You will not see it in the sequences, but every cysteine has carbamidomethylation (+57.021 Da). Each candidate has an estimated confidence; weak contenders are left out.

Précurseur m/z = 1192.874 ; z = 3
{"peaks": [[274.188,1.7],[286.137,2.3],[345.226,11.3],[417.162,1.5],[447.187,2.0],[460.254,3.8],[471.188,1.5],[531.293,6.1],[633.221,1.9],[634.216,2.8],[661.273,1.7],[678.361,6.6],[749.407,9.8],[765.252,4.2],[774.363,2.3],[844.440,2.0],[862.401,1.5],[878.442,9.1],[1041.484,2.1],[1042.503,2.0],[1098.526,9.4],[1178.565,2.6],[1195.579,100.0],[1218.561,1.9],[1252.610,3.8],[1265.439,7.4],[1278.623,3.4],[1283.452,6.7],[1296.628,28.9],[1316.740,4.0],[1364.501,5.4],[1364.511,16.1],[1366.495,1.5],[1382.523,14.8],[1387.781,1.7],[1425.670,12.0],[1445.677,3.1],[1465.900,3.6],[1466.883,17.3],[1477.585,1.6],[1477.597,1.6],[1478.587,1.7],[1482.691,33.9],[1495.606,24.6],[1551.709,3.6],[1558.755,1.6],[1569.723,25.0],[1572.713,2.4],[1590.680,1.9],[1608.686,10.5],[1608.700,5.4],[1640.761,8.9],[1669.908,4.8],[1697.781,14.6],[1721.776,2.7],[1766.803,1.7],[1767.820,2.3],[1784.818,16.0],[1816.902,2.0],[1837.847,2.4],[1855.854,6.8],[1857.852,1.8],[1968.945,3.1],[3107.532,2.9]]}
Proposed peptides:
- VDSDGCMSTNDTVLLLASGASGETPGYEAFADAVR (0.99)
Mods: only the fixed ones
Monoisotopic mass: 3575.6032 Da
Matched intensity: 81%
Cleavages seen: 23 of 34
Protein: Arginine biosynthesis bifunctional protein ArgJ (argJ, A0ABY3ZCK8)
Species: Streptomyces rimosus
Observed mass: 3575.600 Da
Order not fixed by the main ion series: V1-D4, G5-C6, S8-T12, G26-Y27, E28-A29, V34-R35
Fragment ions:
274.188: y2 +VR
345.226: y3 +A
460.254: y4 +D
531.293: y5 +A
678.361: y6 +F
878.442: y8 +EA
1098.526: y10 +GY
1195.579: y11 +P
1296.628: y12 +T
1425.670: y13 +E
1482.691: y14 +G
1569.723: y15 +S
1640.761: y16 +A
1697.781: y17 +G
1784.818: y18 +S
1855.854: y19 +A
1968.945: y20 +L
417.162: b4
634.216: b6 +GC
765.252: b7 +M
1283.452: b12
1382.523: b13 +V
1495.606: b14 +L
1608.686: b15 +L
1721.776: b16 +L
1278.623: y12-H2O
1551.709: y15-H2O
1766.803: y18-H2O
1837.847: y19-H2O
1265.439: b12-H2O
1364.511: b13-H2O
1477.597: b14-H2O
1478.587: b14-NH3
1590.680: b15-H2O
447.187: int. PGYE
1767.820: y18-H2O 13C

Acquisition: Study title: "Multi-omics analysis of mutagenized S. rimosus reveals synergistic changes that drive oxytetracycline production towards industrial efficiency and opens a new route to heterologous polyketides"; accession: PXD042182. Species sampled: Streptomyces rimosus subsp. rimosus. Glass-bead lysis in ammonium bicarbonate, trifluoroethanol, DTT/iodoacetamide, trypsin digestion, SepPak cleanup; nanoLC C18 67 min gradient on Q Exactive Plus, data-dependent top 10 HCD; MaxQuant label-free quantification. Recorded for this sample: material: cells. Peptides were produced with trypsin as the protease. Fragment peaks have been charge-reduced to 1+ wherever their charge could be determined.